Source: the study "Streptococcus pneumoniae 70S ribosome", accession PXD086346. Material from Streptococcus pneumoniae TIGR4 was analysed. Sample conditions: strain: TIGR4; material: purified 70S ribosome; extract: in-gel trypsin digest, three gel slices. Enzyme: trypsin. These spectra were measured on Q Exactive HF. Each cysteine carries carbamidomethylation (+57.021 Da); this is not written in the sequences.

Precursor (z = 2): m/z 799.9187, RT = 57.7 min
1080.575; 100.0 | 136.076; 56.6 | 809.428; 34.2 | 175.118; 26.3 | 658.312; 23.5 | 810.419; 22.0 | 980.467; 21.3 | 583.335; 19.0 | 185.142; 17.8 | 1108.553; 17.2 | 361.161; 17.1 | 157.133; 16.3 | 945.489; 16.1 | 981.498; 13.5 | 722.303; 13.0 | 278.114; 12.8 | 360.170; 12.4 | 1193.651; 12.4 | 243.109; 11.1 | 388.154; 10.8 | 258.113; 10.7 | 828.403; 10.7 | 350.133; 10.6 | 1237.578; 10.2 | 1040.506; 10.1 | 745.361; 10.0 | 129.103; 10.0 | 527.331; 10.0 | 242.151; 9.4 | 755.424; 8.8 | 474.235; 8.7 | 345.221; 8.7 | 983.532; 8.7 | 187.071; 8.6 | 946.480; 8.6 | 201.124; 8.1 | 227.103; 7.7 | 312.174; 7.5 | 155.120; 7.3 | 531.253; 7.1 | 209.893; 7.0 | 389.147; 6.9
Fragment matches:
mz,ion
1080.575,y10
136.076,imm Y
175.118,y1
278.114,int. GGY
1193.651,y11
243.109,b3
527.331,y5
755.424,y7
983.532,y9
389.147,b4-NH3
Suggested sequence: QGGYLPVENNPALAR
Certainty: very high
Other candidates: none
Mods: none
Chemical formula: C70H111N21O22
Calculated monoisotopic mass: 1597.8213 Da
Error: +1.0 ppm
Explained intensity: 38%
Bonds covered: 7 of 14
Taxon: Streptococcus pneumoniae
Residues the ladder does not order: Q1-G3, V7-E8, P11-A14